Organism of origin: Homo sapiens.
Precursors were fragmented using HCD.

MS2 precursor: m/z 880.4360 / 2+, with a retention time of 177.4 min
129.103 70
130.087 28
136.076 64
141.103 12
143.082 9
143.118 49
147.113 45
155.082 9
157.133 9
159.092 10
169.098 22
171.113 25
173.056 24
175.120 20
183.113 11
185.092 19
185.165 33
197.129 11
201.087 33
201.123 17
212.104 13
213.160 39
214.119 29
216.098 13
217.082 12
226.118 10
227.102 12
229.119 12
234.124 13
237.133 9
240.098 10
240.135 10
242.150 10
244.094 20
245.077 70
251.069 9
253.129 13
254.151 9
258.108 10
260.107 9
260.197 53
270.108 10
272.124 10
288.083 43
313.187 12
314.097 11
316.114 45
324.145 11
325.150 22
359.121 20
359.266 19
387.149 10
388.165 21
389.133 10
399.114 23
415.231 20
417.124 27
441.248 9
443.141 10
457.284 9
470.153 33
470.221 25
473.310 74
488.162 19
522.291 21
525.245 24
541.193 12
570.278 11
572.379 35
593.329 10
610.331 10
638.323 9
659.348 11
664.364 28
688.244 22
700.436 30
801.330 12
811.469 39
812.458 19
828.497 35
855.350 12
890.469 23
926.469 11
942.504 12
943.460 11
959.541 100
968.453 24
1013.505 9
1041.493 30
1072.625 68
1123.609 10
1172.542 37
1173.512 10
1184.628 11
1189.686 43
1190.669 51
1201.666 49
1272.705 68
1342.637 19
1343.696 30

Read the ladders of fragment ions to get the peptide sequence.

Since the precursor at m/z 880.4360 has charge 2+, its neutral mass is 1758.857 Da.

From a start of water plus a proton (19.018), the y ions read from the C-terminal end:
y1 147.113: +128.095 = K
y2 260.197: +113.084 = L/I
y3 359.266: +99.069 = V
y4 473.310: +114.044 = N
y5 572.379: +99.069 = V
y6 700.436: +128.057 = Q
y7 828.497: +128.061 = Q
y8 959.541: +131.044 = M
y9 1072.625: +113.084 = L/I
y10 1201.666: +129.041 = E
y11 1272.705: +71.039 = A
Delta (MH+ - last y): 487.16 = a stretch that the mass alone does not identify

b ions: N-terminus first, starting mass one proton (1.007):
b2 173.056: +172.049 = possibly D + G
b3 288.083: +115.027 = D
b4 417.124: +129.041 = E
b5 488.162: +71.038 = A
b7 688.244: +200.082 = possibly A + E
b8 801.330: +113.086 = L/I

Putting the steps together: <172.049>DEAAELMQQVNVLK. This is not a full sequence. L = Leu or Ile.

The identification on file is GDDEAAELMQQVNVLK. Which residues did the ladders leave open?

172.049: GD, 172.048 by calculation
Peptide mass: 1758.846 Da (calculated).

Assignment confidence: 99%
Fragment matches: 147.11 = y1, 260.20 = y2, 359.27 = y3, 473.31 = y4, 572.38 = y5, 700.44 = y6, 828.50 = y7, 959.54 = y8, 1072.63 = y9, 1201.67 = y10, 1272.71 = y11, 173.06 = b2, 288.08 = b3, 417.12 = b4, 488.16 = b5, 688.24 = b7, 801.33 = b8, 129.10 = y1-H2O, 130.09 = y1-NH3, 811.47 = y7-NH3, 942.50 = y8-NH3, 1184.63 = y10-NH3, 399.11 = b4-H2O, 470.15 = b5-H2O, 541.19 = b6-H2O, 389.13 = a4, 272.12 = internal EAA, 313.19 = internal VNV, 316.11 = internal DEA, 387.15 = internal DEAA, 388.17 = internal MQQ, 441.25 = internal QVNV